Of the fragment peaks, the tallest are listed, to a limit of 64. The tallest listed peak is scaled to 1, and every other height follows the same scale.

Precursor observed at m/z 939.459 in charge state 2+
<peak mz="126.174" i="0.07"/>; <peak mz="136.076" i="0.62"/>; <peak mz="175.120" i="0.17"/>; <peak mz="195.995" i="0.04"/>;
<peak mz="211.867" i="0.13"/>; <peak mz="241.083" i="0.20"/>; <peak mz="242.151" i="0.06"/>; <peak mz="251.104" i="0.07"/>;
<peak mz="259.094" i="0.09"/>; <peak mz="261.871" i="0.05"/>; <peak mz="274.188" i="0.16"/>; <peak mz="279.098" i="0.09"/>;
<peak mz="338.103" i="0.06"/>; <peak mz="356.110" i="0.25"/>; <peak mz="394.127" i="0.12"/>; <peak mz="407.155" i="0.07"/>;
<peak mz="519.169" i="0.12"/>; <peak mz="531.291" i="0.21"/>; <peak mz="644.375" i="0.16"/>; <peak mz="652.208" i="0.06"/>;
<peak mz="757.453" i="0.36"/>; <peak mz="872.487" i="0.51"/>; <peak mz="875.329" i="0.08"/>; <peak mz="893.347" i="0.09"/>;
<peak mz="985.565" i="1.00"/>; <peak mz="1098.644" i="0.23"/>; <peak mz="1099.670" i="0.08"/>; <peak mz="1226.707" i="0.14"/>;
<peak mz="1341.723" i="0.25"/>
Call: EEDYDQIIDLIQEVR (99%)
Calculated mass: 1876.9054 Da
Intensity explained: 92%
Cleavages seen: 11 of 14
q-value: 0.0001
Protein match: TPR repeat-containing protein YpiA (ypiA, P54389)
Protein's organism: Bacillus subtilis
Order taken from the database: D3-Y4, Q12-E13
Annotated peaks: 136.076 (imm. Y); 175.120 (y_1); 241.083 (b_2-H2O); 242.151 (internal-QI); 251.104 (internal-DY-CO); 259.094 (b_2); 274.188 (y_2); 279.098 (internal-DY); 356.110 (b_3-H2O); 394.127 (internal-DYD); 407.155 (internal-YDQ); 519.169 (b_4-H2O); 531.291 (y_4); 644.375 (y_5); 652.208 (b_5); 757.453 (y_6); 872.487 (y_7); 875.329 (b_7-H2O); 893.347 (b_7); 985.565 (y_8); 1098.644 (y_9); 1226.707 (y_10); 1341.723 (y_11)

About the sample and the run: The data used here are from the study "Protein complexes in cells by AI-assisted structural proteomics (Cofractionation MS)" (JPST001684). The sample originates from Bacillus subtilis subsp. subtilis str. 168. The sample: strain: 168. Digestion: trypsin. Tandem mass spectra were obtained on Q Exactive.